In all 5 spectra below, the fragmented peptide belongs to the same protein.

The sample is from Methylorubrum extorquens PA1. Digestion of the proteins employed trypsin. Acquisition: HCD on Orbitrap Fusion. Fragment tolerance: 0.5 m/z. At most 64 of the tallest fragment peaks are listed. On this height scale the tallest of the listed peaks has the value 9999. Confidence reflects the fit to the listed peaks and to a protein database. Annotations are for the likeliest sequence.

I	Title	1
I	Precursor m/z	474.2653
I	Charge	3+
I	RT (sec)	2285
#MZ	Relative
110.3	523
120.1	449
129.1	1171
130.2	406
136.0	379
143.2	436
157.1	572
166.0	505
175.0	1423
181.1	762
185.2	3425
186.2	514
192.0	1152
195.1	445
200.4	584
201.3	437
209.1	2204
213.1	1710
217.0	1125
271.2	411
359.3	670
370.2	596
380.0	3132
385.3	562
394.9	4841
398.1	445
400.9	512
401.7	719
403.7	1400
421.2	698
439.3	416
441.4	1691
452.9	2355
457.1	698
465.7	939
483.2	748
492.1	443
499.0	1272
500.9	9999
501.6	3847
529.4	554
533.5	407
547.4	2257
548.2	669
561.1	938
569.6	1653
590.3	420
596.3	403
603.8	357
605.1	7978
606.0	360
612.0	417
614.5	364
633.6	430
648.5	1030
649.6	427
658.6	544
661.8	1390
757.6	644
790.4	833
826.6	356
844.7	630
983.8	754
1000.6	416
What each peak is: 175.0: y1 +R, 394.9: y6++, 1000.6: y8 +PD, 500.9: y8++, 569.6: y9++ +H, 380.0: y9+++, 605.1: y10++ +A, 403.7: y10+++, 661.8: y11++ +I, 441.4: y11+++, 213.1: b2 +VI, 421.2: b4 +AH, 195.1: b2-H2O, 185.2: a2, 110.3: imm H
Ranked matches: {"VIAHPDTGWLRR": "near certain, 99%"}

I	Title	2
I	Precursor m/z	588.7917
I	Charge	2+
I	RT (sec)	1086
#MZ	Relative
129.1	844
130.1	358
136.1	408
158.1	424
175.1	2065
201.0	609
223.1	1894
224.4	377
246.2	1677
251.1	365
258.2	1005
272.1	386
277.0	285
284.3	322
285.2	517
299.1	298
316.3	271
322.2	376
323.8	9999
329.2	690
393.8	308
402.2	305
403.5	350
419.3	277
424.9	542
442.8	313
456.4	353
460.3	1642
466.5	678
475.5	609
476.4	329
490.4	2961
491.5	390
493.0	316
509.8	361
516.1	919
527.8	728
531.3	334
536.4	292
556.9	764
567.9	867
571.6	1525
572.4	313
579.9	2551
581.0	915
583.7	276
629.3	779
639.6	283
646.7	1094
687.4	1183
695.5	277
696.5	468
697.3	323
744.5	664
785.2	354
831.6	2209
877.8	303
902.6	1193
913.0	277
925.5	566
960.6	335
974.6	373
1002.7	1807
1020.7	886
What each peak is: 175.1: y1 +R, 322.2: y2 +F, 490.4: y4 +PA, 323.8: y5++ +R, 424.9: y7++ +SD, 460.3: y8++ +A, 129.1: b2 +GA, 258.2: b3 +E, 329.2: b4 +A, 531.3: b6 +SD, 687.4: b7 +R, 629.3: y5-NH3, 744.5: y6-NH3, 902.6: y8-NH3, 974.6: a10, 579.9: precursor-H2O++, 491.5: y4 M+1
Ranked matches: {"GAEASDRPAFR": "near certain, 99%"}

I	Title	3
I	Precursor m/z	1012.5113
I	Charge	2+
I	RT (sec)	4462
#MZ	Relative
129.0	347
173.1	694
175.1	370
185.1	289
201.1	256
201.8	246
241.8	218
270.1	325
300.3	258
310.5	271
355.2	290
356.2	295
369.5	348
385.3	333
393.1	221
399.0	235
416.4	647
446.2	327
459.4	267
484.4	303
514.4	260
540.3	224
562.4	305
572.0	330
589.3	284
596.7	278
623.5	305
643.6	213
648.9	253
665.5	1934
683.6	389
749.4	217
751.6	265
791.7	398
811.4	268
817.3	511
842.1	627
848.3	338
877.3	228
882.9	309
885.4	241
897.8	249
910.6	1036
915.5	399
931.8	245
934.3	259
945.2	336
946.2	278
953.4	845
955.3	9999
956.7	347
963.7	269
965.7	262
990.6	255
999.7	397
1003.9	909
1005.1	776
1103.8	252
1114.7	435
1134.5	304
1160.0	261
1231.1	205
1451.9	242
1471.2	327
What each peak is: 175.1: y1 +R, 385.3: y3 +LP, 514.4: y4 +E, 643.6: y5 +E, 910.6: y8 +GLP, 842.1: y15++, 955.3: y17++ +PE, 999.7: b9, 1114.7: b10 +D, 1451.9: y13-H2O, 185.1: a2, 1003.9: precursor-H2O++
Ranked matches: {"DPEGRPTVFDGLPEELPR": "near certain, 99%"}

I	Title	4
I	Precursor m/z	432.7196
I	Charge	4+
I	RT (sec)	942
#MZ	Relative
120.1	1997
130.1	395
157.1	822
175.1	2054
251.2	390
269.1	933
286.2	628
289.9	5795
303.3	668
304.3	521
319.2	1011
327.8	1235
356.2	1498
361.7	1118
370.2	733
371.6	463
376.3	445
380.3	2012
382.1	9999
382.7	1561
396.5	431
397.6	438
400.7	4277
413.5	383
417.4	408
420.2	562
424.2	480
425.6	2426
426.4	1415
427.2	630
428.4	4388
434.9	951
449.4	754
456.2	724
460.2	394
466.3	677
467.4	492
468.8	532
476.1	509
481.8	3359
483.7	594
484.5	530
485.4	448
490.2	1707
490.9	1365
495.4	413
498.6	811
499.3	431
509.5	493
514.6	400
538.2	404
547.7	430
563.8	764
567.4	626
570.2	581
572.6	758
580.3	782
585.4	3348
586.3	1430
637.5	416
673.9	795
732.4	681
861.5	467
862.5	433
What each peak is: 175.1: y1 +R, 327.8: y5++, 289.9: y7+++ +GR, 498.6: y8++ +E, 382.1: y9+++ +F, 481.8: y12+++ +PSD, 585.4: b5, 732.4: b6 +F, 861.5: b7 +E, 157.1: y1-H2O, 269.1: b2-NH3, 425.6: y7-H2O++ or y7-NH3++, 428.4: precursor-H2O++++, 120.1: imm F
Ranked matches: {"ERPSDFEGRPPRER": "near certain, 99%"}

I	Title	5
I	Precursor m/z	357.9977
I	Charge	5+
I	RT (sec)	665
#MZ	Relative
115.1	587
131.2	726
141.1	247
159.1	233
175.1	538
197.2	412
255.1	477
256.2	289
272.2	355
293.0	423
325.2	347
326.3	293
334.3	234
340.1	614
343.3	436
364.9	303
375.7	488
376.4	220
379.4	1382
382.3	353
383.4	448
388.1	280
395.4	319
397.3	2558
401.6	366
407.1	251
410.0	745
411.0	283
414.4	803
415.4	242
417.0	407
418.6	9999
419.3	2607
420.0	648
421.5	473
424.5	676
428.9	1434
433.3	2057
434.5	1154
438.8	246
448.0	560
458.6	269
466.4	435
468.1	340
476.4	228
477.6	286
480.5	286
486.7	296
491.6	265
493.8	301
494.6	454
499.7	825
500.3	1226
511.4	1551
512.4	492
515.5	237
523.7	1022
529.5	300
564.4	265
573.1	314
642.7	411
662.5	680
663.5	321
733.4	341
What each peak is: 272.2: y2 +PR, 343.3: y3 +A, 414.4: y4 +A, 511.4: y5 +P, 115.1: b2 +GG, 397.3: y4-NH3, 418.6: y8++ or b9++, 415.4: y4 M+1, 512.4: y5 M+1
Ranked matches: {"GGSAGRPPRDPARPAAPR": "near certain, 99%"}

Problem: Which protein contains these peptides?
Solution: Pseudouridine synthase (KEC54_21785, A0AAX3WC06).

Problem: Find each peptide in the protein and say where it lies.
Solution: DPEGRPTVFDGLPEELPR (98-115), VIAHPDTGWLRR (141-152), GGSAGRPPRDPARPAAPR (312-329), ERPSDFEGRPPRER (500-513), GAEASDRPAFR (569-579).

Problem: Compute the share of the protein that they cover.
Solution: The peptides include 73 of the 674 residues of the protein (11%).